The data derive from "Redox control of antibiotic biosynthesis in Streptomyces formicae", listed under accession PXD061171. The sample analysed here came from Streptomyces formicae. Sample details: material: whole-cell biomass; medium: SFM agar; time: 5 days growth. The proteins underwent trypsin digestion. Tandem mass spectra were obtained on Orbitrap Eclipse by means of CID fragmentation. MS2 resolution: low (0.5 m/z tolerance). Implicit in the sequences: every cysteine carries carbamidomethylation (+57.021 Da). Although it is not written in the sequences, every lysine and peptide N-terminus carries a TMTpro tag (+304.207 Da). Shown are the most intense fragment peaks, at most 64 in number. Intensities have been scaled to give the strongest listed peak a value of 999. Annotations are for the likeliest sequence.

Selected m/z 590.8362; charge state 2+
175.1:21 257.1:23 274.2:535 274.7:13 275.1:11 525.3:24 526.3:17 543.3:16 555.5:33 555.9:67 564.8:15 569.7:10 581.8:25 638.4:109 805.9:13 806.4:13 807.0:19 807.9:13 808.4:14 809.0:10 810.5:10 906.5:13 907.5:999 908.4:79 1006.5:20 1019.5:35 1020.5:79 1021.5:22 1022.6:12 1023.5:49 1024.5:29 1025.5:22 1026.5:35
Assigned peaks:
m/z 175.1: y1 +R
m/z 274.2: y2 +V
m/z 638.4: b3 +GYL
m/z 907.5: b6 +PGD
m/z 1006.5: b7 +V
m/z 257.1: y2-NH3
m/z 581.8: p-H2O++
m/z 908.4: b6 M+1
Best match: GYLPGDVR (99%)
Modifications: only the fixed ones | Formula: C47[13C]7H86N12[15N]2O15 | Monoisotopic mass: 1179.6573 Da | Precursor mass error: +0.5 ppm | Cleavages seen: 3 of 7 | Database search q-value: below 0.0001 | Protein match: Urease subunit alpha (ureC, A0A291Q0W6) | Position in protein: 393-400 | Organism: Streptomyces formicae | Observed mass: 1179.658 Da | Order taken from the database: G1-L3, P4-D6